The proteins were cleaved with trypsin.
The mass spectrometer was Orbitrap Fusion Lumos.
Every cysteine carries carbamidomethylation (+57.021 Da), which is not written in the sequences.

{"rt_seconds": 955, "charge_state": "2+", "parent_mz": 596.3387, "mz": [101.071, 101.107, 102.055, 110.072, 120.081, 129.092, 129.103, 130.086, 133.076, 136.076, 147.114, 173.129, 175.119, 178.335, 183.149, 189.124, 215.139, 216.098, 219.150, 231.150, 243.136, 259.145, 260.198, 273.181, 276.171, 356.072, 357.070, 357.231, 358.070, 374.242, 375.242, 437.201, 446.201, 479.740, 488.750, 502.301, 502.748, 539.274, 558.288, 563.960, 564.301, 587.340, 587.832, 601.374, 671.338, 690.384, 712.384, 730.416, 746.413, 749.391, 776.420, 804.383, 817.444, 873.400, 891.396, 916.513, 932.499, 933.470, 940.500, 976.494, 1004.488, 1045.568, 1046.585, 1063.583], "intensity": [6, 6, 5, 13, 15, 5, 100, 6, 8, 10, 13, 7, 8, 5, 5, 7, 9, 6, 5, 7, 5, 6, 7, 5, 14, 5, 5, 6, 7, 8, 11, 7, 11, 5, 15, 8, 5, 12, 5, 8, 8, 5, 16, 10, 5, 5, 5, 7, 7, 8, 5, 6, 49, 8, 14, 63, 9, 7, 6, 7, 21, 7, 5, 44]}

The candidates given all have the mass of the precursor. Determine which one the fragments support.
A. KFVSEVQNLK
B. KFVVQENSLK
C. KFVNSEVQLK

The answer is A, KFVSEVQNLK. The b and y ion matches total 14 for A, 9 for B and 9 for C.

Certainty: almost certain, 99%
Fragment ions:
mz,ion
147.114,y(1)
260.198,y(2)
374.242,y(3)
502.301,y(4)
601.374,y(5)
730.416,y(6)
817.444,y(7)
916.513,y(8)
1063.583,y(9)
276.171,b(2)
375.242,b(3)
690.384,b(6)
932.499,b(8)
1045.568,b(9)
129.103,y(1)-H2O
130.086,y(1)-NH3
259.145,b(2)-NH3
357.231,b(3)-H2O
101.107,a(1)
587.340,p-H2O(2+)
587.832,p-NH3(2+)
101.071,imm(Q)
102.055,imm(E)
120.081,imm(F)